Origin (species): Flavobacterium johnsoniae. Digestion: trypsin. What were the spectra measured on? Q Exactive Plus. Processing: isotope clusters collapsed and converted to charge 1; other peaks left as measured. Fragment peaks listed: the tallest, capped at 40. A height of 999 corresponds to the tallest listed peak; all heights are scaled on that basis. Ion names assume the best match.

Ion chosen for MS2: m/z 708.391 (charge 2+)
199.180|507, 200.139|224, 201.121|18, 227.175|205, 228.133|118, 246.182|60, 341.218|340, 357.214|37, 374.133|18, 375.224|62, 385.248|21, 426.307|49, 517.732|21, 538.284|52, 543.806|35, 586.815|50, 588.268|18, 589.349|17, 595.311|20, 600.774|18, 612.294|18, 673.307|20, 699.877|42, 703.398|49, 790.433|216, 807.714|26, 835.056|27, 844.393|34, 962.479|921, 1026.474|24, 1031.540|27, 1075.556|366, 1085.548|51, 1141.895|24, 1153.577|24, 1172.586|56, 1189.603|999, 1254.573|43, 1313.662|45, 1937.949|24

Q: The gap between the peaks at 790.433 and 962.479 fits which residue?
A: The residue matching the gap of 172.046 is aspartate (D) with carbamidomethylation, residue mass 172.048.

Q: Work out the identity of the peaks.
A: 246.182 y2 +VK, 375.224 y3 +E, 589.349 y5 +TL, 703.398 y6 +N, 790.433 y7 +S, 962.479 y8 +D[Carbamidomethyl], 1075.556 y9 +I, 538.284 y9^2, 1189.603 y10 +N, 595.311 y10^2, 227.175 b2 +LI, 341.218 b3 +N, 357.214 y3-18, 1172.586 y10-17, 1153.577 b10-17, 199.180 a2, 699.877 precursor-17^2, 200.139 int. IN-28, 228.133 int. IN, 374.133 int. D[Carbamidomethyl]SN

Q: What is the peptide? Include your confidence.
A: LINID[Carbamidomethyl]SNTLEVK, 90%

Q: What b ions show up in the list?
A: b2 and b3.

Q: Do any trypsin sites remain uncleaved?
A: Zero missed sites.